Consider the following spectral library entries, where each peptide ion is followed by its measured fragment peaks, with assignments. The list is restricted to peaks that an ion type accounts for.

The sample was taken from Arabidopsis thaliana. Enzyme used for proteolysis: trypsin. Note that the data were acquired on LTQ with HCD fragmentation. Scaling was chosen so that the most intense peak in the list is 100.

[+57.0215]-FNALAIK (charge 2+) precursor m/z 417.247
120.08 -- 48 (imm F)
129.10 -- 30 (y1-H2O)
130.09 -- 22 (y1-NH3)
147.11 -- 42 (y1)
177.10 -- 100 (a1)
256.16 -- 8 (int ALA)
260.20 -- 12 (y2)
299.17 -- 7 (int NAL)
319.14 -- 8 (b2)
331.23 -- 15 (y3)
390.18 -- 8 (b3)
444.32 -- 5 (y4)
515.35 -- 14 (y5)
612.37 -- 6 (y6-NH3)
629.40 -- 14 (y6)
Confidence in the match: very likely

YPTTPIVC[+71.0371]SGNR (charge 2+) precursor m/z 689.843
136.08 -- 23 (imm Y)
171.11 -- 5 (int PT-CO)
175.12 -- 4 (y1)
181.10 -- 10 (int PT-H2O)
199.11 -- 11 (int PT)
233.13 -- 18 (a2)
261.12 -- 16 (b2)
274.12 -- 17 (int VC[+71.0371])
282.14 -- 19 (int PTT-H2O)
300.16 -- 5 (int PTT)
344.16 -- 6 (b3-H2O)
362.17 -- 8 (b3)
433.21 -- 6 (y4)
435.22 -- 4 (a4)
445.21 -- 9 (b4-H2O)
458.74 -- 14 (y8(2+))
463.21 -- 6 (b4)
500.25 -- 9 (y9-H2O(2+))
607.26 -- 17 (y5)
608.30 -- 5 (y11(2+))
706.33 -- 21 (y6)
819.41 -- 9 (y7)
899.45 -- 4 (y8-NH3)
916.47 -- 100 (y8)
1017.52 -- 16 (y9)
1118.56 -- 31 (y10)
1215.61 -- 4 (y11)
Confidence in the match: very likely

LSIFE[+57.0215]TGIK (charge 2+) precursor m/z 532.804
120.08 -- 100 (imm F)
129.10 -- 63 (y1-H2O)
130.09 -- 31 (y1-NH3)
147.11 -- 50 (y1)
173.13 -- 46 (a2)
201.12 -- 32 (b2)
296.20 -- 10 (b3-H2O)
317.22 -- 13 (y3)
418.26 -- 27 (y4)
604.33 -- 24 (y5)
751.39 -- 72 (y6)
864.48 -- 36 (y7)
951.51 -- 47 (y8)
Confidence in the match: very likely

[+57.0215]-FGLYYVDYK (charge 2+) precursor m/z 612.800
120.08 -- 56 (imm F)
129.10 -- 68 (y1-H2O)
130.09 -- 15 (y1-NH3)
136.08 -- 58 (imm Y)
147.11 -- 23 (y1)
177.10 -- 100 (a1)
234.12 -- 7 (a2)
262.12 -- 47 (b2)
310.18 -- 32 (y2)
334.18 -- 10 (int GLY)
375.20 -- 9 (b3)
378.17 -- 8 (int YVD)
425.20 -- 14 (y3)
524.27 -- 9 (y4)
687.33 -- 14 (y5)
850.39 -- 22 (y6)
1020.50 -- 12 (y8)
Confidence in the match: very likely